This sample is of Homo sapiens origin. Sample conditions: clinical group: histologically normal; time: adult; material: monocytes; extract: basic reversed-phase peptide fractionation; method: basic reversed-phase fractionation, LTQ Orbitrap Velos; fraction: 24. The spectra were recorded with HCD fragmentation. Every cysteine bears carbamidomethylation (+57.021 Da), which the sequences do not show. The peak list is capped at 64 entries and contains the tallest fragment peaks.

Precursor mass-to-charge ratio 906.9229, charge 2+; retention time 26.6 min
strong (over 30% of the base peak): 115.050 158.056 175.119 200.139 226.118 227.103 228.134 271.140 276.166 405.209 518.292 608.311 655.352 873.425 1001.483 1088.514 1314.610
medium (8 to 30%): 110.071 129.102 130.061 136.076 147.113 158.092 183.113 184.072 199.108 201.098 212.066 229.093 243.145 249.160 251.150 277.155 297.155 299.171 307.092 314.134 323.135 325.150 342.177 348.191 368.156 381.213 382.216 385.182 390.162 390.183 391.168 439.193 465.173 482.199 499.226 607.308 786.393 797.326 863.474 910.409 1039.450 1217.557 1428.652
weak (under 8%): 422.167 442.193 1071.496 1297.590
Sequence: (+43.01)-NLNNPESQSMHLETR [very high, 99%]
Modified residues: carbamylation on the N-terminus
Precursor mass error: +5.1 ppm
Matched intensity: 69%
Cleavages seen: 14 of 14
From protein: Eukaryotic translation initiation factor 3 subunit A (EIF3A, Q14152)
Location: 219-233
Organism: Homo sapiens
Measured neutral mass: 1811.831 Da
Residues whose order the peaks leave open: none
Assigned peaks:
110.071: immonium H
130.061: a1
158.056: b1
158.092: y1-NH3
175.119: y1
199.108: PE-CO internal
200.139: LN-CO internal
201.098: NN-CO internal
227.103: PE internal
228.134: LN internal
229.093: NN internal
243.145: a2
251.150: HL internal
271.140: b2
276.166: y2
314.134: PES internal
342.177: LNN internal
368.156: b3-NH3
385.182: b3
405.209: y3
442.193: PESQ internal
482.199: b4-NH3
499.226: b4
518.292: y4
655.352: y5
786.393: y6
873.425: y7
1001.483: y8
1071.496: y9-NH3
1088.514: y9
1217.557: y10
1297.590: y11-NH3
1314.610: y11
1428.652: y12